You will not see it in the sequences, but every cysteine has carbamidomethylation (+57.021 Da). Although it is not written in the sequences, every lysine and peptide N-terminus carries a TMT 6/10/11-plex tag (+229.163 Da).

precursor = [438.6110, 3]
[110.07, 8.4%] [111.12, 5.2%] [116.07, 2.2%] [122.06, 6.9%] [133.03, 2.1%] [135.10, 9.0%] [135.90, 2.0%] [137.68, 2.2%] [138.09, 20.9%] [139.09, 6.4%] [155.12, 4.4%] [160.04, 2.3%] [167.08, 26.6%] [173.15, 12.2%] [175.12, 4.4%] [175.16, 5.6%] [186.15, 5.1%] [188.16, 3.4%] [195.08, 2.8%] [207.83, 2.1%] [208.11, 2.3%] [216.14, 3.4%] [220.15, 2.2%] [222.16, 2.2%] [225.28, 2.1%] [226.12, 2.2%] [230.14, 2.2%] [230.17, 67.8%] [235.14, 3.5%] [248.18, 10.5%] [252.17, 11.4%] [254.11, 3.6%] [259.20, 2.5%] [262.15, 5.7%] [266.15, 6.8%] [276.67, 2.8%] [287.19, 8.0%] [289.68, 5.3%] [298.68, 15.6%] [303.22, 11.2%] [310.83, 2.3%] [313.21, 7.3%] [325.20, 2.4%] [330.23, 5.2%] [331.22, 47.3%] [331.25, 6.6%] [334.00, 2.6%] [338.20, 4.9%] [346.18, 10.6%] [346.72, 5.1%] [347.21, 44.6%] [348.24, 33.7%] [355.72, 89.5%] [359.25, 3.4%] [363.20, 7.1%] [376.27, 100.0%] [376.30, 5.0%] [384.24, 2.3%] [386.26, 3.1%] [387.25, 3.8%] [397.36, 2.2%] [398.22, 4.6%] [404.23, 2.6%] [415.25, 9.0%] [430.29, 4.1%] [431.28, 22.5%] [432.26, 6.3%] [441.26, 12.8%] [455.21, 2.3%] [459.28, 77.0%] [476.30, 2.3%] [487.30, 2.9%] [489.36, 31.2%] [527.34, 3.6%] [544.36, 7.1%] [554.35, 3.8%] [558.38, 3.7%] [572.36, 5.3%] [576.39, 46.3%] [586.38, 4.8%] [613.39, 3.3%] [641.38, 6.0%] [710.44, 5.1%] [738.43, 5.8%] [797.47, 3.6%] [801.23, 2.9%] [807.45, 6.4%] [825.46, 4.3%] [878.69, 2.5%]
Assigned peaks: y1 at 376.27, y2 at 489.36, b4 at 613.39, b5 at 710.44, b6 at 825.46, y1-NH3 at 359.25, y3-H2O at 586.38, b6-H2O at 807.45, a1 at 330.23, a6 at 797.47, tag ion at 230.17
Potential peptides:
* QAALPDLK (0.90)
Chemical formula: C54[13C]8H106N12[15N]2O16; Error: -0.7 ppm; Explained intensity: 24%; Backbone bonds with an ion: 4 of 7; From protein: Dual oxidase maturation factor 2 (DUOXA2, Q1HG44); Order not shown by the fragments: Q1-L4

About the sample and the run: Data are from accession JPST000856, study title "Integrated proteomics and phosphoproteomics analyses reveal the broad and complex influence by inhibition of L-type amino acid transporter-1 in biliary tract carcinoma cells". The sample originates from Homo sapiens. Experimental condition: strain: HuCCT1; material: biliary tract cancer cells; extract: IMAC phosphopeptide enrichment. Proteins were proteolysed with trypsin. The instrument in this experiment was Q Exactive.